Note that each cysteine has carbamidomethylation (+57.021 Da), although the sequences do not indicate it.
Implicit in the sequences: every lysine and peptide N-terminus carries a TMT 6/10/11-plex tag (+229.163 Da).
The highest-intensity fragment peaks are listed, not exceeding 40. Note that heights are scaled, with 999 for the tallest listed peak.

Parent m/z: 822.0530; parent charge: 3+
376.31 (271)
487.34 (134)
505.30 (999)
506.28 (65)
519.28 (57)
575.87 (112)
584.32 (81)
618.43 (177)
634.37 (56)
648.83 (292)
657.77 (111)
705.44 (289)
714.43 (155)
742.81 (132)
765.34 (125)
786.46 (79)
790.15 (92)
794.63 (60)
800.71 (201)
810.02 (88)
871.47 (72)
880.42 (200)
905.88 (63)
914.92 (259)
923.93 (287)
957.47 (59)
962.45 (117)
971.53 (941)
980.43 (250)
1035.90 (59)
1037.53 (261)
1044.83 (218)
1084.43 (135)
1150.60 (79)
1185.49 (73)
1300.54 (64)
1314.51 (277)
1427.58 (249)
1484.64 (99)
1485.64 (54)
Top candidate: QEFMDGM[+15.9949]TELGCDSIEK
Confidence: 80%
Alternatives: QEFM[+15.9949]DGMTELGCDSIEK (15%)
From protein: DCN1-like protein 1 (DCUN1D1, Q96GG9)
Position in protein: 120-136
Taxon: Homo sapiens
Fragment ions (top candidate): 505.30: y2, 971.53: b15-18^2, 648.83: b9-18^2, 705.44: y4, 923.93: b14^2, 1314.51: b9, 376.31: y1, 1037.53: y7, 914.92: b14-18^2, 980.43: y6, 1427.58: b10, 1044.83: b16^2, 880.42: b5, 618.43: y3, 714.43: b10^2, 1084.43: b7, 487.34: b2, 742.81: b11^2, 765.34: b4, 962.45: y6-18, 575.87: y8^2, 657.77: b9^2, 1484.64: b11, 584.32: b8-18^2, 1150.60: y8, 1185.49: b8, 871.47: b13-18^2, 506.28: y2 iso1, 1035.90: b16-18^2, 519.28: y7^2, 634.37: b3, 1485.64: b11 iso1

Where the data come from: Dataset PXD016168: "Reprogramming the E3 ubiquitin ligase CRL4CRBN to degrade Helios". In terms of species, the sample is from Homo sapiens. Urea lysis, reduction/alkylation, methanol/chloroform precipitation, LysC/trypsin digestion, TMT 11-plex labelling, high-pH reversed-phase fractionation into 24 pooled fractions; nanoLC 190 min gradient on Orbitrap Fusion Lumos. Sample details: run type: fraction series; strain: Jurkat; material: cells; health: T-cell acute lymphoblastic leukemia cell line; time: 4 hours; tmt channels: vehicle (DMSO) x3, ALV1 1 µM, ALV2 1 µM; fraction: 5. The proteins had been digested by trypsin. Instrument and fragmentation method: Orbitrap Fusion Lumos, CID. The fragment scans are low resolution (about ±0.5 m/z).